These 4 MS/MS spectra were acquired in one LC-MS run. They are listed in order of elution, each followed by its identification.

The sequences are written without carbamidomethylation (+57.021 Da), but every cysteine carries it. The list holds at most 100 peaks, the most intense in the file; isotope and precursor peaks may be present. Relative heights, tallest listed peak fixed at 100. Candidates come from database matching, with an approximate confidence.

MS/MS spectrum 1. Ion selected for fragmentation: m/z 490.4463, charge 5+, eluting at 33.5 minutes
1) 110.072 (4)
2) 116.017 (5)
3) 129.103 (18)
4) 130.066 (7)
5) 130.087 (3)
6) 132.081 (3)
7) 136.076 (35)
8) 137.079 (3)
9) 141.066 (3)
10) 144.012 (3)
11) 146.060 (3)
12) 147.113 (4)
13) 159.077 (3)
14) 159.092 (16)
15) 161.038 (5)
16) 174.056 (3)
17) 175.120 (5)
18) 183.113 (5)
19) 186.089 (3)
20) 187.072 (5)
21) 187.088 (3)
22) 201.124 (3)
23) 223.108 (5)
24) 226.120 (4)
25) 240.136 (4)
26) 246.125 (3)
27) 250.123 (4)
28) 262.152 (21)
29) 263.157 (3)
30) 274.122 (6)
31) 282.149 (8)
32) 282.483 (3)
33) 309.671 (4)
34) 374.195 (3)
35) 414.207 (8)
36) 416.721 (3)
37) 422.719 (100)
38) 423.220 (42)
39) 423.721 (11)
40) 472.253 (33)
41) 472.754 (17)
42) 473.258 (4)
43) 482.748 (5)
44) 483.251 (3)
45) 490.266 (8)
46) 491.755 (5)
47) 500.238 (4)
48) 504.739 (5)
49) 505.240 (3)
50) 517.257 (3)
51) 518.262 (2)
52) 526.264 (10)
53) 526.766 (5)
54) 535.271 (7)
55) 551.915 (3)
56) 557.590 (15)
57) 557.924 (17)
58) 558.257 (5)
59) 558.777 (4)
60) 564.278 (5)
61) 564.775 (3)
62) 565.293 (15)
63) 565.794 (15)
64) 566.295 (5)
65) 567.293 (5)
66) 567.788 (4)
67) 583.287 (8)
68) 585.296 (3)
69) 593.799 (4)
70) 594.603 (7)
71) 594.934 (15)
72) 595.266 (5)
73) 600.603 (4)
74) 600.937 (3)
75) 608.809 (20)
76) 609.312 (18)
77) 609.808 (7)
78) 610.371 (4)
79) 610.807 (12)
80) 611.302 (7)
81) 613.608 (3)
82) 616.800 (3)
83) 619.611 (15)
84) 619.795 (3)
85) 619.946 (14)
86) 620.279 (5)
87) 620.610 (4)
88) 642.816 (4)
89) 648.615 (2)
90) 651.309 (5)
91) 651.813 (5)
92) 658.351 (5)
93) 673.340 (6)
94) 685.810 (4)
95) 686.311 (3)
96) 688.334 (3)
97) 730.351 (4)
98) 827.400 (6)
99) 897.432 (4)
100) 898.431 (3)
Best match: EKKPQNAADSYSWVPERAESR - 99%
Residues whose order the peaks leave open: E1-K3, P4-S10, R17-E19
Explained peaks:
mz,ion
175.120,y1
262.152,y2
309.671,y5^2
374.195,y6^2
422.719,y7^2
282.149,y7^3
472.253,y8^2
565.293,y9^2
608.809,y10^2
688.334,y18^3
535.271,b10^2
616.800,b11^2
223.108,y4-NH3^2
730.351,y6-NH3
827.400,y7-NH3
414.207,y7-NH3^2
240.136,b2-H2O
482.748,b9-H2O^2
526.264,b10-H2O^2
651.309,b12-H2O^2
159.077,internal AD-CO
186.089,internal NA
187.072,internal AD
226.120,internal PQ
246.125,internal SW-CO
274.122,internal SW
583.287,internal PERAE
136.076,immonium Y
159.092,immonium W
137.079,immonium Y isotope
263.157,y2 isotope
282.483,y7^3 isotope
423.220,y7^2 isotope
423.721,y7^2 2nd isotope
472.754,y8^2 isotope
473.258,y8^2 2nd isotope
483.251,b9-H2O^2 isotope
526.766,b10-H2O^2 isotope
565.794,y9^2 isotope
566.295,y9^2 2nd isotope
609.312,y10^2 isotope
609.808,y10^2 2nd isotope
651.813,b12-H2O^2 isotope

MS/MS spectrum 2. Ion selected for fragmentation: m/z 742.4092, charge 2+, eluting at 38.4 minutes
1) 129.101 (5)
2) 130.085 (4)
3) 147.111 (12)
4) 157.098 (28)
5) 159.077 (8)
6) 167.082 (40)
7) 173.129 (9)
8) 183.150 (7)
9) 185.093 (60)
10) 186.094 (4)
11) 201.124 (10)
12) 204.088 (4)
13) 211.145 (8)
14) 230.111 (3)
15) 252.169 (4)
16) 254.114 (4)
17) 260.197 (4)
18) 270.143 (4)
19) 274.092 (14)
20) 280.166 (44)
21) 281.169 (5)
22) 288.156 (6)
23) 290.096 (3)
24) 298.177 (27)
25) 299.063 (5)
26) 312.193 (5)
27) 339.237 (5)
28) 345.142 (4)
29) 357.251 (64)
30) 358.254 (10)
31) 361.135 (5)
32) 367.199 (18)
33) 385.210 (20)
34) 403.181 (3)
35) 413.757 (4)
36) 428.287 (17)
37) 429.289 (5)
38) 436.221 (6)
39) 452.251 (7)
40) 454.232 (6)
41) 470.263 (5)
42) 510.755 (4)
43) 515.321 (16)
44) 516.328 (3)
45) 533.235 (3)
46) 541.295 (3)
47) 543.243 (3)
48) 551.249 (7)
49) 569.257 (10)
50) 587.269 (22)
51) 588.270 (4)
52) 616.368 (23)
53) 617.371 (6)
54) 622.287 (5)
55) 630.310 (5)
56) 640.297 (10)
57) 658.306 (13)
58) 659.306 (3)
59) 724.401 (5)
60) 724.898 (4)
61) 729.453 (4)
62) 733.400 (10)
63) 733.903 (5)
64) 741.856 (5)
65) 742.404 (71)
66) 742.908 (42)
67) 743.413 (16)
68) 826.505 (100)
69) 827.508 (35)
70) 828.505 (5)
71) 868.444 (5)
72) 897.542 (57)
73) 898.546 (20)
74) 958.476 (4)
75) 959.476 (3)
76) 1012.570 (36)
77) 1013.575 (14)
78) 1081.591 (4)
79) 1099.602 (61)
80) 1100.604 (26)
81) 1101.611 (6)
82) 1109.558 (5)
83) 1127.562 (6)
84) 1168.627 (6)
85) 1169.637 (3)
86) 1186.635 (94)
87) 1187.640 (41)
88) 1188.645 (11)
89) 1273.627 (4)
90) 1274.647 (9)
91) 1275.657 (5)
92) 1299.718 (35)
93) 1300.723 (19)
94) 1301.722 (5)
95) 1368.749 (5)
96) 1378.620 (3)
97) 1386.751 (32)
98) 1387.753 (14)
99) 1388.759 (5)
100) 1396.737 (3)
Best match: PSLSSDAPITSAPLK - 99%
Residues whose order the peaks leave open: none
Explained peaks:
mz,ion
147.111,y1
260.197,y2
357.251,y3
428.287,y4
515.321,y5
616.368,y6
729.453,y7
826.505,y8
413.757,y8^2
897.542,y9
1012.570,y10
1099.602,y11
1186.635,y12
1299.718,y13
1386.751,y14
185.093,b2
298.177,b3
385.210,b4
587.269,b6
658.306,b7
868.444,b9
1127.562,b12
130.085,y1-NH3
339.237,y3-H2O
1081.591,y11-H2O
541.295,y11-H2O^2
1168.627,y12-H2O
1368.749,y14-H2O
167.082,b2-H2O
280.166,b3-H2O
367.199,b4-H2O
454.232,b5-H2O
569.257,b6-H2O
640.297,b7-H2O
1109.558,b12-H2O
157.098,a2
630.310,a7
733.400,precursor-H2O^2
742.404,precursor^2
159.077,internal SA
173.129,internal SL-CO
183.150,internal PI-CO
201.124,internal SL
211.145,internal PI
288.156,internal SLS
312.193,internal PIT
361.135,internal SSDA
403.181,internal LSSD
470.263,internal PITSA
186.094,b2 isotope
281.169,b3-H2O isotope
358.254,y3 isotope
429.289,y4 isotope
516.328,y5 isotope
588.270,b6 isotope
617.371,y6 isotope
659.306,b7 isotope
733.903,precursor-H2O^2 isotope
742.908,precursor^2 isotope
743.413,precursor^2 2nd isotope
827.508,y8 isotope
828.505,y8 2nd isotope
898.546,y9 isotope
1013.575,y10 isotope
1100.604,y11 isotope
1101.611,y11 2nd isotope
1169.637,y12-H2O isotope
1187.640,y12 isotope
1188.645,y12 2nd isotope
1300.723,y13 isotope
1301.722,y13 2nd isotope
1387.753,y14 isotope
1388.759,y14 2nd isotope

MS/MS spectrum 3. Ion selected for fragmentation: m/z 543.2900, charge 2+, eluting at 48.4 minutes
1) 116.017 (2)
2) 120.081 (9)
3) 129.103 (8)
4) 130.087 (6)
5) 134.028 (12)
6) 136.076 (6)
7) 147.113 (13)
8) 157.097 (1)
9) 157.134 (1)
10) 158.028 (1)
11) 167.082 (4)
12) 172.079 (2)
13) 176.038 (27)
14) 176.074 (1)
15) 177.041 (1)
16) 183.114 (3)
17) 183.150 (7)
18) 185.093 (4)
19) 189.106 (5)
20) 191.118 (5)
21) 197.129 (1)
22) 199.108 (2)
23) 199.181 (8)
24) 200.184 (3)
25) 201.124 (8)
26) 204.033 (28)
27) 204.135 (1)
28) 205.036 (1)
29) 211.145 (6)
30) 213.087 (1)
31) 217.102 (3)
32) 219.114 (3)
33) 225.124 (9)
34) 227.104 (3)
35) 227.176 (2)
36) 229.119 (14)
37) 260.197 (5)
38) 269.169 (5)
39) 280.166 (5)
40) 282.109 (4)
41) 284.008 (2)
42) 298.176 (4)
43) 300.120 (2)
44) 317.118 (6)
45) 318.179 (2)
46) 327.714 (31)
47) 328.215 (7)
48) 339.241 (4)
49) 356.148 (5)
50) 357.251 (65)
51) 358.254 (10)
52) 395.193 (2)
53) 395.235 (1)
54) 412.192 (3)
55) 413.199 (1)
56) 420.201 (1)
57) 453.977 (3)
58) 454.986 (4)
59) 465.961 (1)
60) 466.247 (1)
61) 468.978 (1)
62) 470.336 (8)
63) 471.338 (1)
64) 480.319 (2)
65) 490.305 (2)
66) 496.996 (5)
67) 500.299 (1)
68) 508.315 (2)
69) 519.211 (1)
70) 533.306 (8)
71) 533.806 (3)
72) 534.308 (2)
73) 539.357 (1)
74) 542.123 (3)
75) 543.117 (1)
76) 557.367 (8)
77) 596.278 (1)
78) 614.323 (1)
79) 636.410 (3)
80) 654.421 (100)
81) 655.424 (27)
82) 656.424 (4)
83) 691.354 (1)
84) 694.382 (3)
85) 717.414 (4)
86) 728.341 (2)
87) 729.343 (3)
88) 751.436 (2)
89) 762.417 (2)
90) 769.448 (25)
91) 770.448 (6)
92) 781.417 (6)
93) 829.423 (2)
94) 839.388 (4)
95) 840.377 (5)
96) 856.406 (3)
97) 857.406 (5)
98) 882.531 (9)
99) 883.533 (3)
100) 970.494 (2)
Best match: (carb)-CLDPSLPLK - 99%
Residues whose order the peaks leave open: none
Explained peaks:
mz,ion
147.113,y1
260.197,y2
357.251,y3
470.336,y4
557.367,y5
654.421,y6
327.714,y6^2
769.448,y7
882.531,y8
129.103,y1-H2O
130.087,y1-NH3
339.241,y3-H2O
539.357,y5-H2O
636.410,y6-H2O
751.436,y7-H2O
157.097,internal PS-CO
167.082,internal PS-H2O
183.114,internal SL-H2O
183.150,internal LP-CO
185.093,internal PS
201.124,internal SL
211.145,internal LP
213.087,internal DP
229.119,internal LD
280.166,internal PSL-H2O
282.109,internal DPS-H2O
298.176,internal PSL
300.120,internal DPS
508.315,internal PSLPL
328.215,y6^2 isotope
358.254,y3 isotope
471.338,y4 isotope
655.424,y6 isotope
656.424,y6 2nd isotope
770.448,y7 isotope
883.533,y8 isotope

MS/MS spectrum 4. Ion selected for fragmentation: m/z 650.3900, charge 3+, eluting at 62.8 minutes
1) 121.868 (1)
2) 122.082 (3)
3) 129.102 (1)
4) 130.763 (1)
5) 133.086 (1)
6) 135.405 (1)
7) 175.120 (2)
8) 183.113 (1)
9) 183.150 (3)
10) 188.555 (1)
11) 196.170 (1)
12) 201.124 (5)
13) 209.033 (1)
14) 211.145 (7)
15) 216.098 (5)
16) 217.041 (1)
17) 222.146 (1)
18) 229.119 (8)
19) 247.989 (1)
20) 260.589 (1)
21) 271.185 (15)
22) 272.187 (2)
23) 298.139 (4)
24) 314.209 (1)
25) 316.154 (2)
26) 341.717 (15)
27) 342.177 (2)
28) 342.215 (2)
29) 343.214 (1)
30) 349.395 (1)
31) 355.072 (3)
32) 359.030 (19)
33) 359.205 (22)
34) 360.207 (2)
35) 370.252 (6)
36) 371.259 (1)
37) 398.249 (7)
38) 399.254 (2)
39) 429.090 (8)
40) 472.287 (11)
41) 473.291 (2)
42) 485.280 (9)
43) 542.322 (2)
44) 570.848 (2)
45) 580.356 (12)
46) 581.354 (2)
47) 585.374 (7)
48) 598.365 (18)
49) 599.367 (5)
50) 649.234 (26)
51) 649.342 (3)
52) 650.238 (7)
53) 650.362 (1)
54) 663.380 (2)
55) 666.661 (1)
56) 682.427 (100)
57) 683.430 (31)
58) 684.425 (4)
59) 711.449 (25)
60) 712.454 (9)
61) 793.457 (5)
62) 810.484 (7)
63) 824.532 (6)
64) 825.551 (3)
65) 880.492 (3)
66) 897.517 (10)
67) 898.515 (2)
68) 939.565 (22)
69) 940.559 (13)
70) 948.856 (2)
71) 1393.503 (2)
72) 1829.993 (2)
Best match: (carb)-LGRSRAVRISQPLLSPR - 99%
Residues whose order the peaks leave open: G2-R8, S15-P16
Explained peaks:
mz,ion
175.120,y1
359.205,y3
472.287,y4
585.374,y5
682.427,y6
341.717,y6^2
810.484,y7
897.517,y8
598.365,y16^3
939.565,b8
342.177,y3-NH3
793.457,y7-NH3
880.492,y8-NH3
129.102,a1
183.113,internal IS-H2O
183.150,internal PL-CO
201.124,internal IS
211.145,internal PL
216.098,internal SQ
314.209,internal LLS
342.215,y6^2 isotope
360.207,y3 isotope
473.291,y4 isotope
683.430,y6 isotope
898.515,y8 isotope

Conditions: This sample is of Homo sapiens origin. Protease used: trypsin. The experiment used HCD for fragmentation.